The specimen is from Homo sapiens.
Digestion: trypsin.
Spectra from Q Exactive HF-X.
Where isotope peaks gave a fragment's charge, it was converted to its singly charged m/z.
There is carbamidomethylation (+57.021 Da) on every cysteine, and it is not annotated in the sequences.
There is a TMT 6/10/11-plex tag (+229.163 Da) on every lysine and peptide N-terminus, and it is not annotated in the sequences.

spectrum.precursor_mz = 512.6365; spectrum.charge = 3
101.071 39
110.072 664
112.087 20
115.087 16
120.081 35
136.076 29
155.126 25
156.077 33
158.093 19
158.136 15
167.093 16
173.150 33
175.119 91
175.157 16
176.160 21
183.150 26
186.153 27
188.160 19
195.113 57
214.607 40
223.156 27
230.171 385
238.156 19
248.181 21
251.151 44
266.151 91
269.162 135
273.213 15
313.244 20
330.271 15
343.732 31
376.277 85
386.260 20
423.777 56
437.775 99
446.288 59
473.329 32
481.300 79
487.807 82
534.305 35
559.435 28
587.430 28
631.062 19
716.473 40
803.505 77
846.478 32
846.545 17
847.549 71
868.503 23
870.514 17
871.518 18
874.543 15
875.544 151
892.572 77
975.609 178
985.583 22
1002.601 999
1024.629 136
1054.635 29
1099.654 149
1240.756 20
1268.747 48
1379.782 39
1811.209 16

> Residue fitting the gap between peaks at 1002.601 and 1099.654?
The match is proline (P): gap 97.053, residue mass 97.053.

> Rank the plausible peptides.
KESAQPPAHL
Confidence in the match: 99%

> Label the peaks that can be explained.
immonium Q	101.071
immonium H	110.072
internal PP	195.113
intact tag	230.171
y2-H2O	251.151
internal PPA	266.151
y2	269.162
b4++	437.775
y5	534.305
a1	559.435
b1	587.430
b2	716.473
b3	803.505
a4	846.545
b4	874.543
b5-NH3	985.583
b5	1002.601
b6	1099.654